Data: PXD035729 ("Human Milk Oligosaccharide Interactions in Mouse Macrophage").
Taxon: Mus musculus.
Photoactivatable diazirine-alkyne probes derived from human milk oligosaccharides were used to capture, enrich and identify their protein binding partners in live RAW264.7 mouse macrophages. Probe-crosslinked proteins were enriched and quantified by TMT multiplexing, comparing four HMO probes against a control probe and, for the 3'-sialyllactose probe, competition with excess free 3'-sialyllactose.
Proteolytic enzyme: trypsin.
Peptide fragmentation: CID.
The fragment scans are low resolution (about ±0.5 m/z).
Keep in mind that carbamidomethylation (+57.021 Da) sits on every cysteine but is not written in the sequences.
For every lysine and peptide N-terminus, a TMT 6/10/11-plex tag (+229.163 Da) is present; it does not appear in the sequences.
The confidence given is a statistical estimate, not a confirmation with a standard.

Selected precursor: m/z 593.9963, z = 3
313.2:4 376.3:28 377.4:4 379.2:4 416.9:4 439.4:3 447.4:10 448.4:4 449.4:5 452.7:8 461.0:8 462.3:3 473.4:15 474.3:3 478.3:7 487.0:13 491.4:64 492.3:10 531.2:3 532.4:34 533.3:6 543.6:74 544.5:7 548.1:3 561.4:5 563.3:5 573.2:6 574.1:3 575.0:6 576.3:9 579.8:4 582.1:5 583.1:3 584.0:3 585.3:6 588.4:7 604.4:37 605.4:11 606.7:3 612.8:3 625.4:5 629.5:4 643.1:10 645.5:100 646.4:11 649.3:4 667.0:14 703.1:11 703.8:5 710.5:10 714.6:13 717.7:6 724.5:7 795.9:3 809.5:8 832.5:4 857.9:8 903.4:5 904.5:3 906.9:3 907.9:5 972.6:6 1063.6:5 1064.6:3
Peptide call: LNM(ox)VEACLLDK 0.99
Molecular formula: C71[13C]8H136N16[15N]2O23S2; Intensity explained: 53%; Cleavages seen: 6 of 10; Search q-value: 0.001; Protein: Gamma-interferon-inducible lysosomal thiol reductase (Ifi30, Q9ESY9)
Annotation: 376.3 -> y1, 377.4 -> y1+i, 416.9 -> b5^2, 452.7 -> b6^2, 473.4 -> y2-18, 491.4 -> y2, 492.3 -> y2+i, 532.4 -> b7^2, 576.3 -> a3, 604.4 -> y3, 605.4 -> y3+i, 645.5 -> b9^2, 703.1 -> b10^2, 710.5 -> y10-18^2, 832.5 -> b5, 903.4 -> b6, 904.5 -> b6+i, 1063.6 -> b7, 1064.6 -> b7+i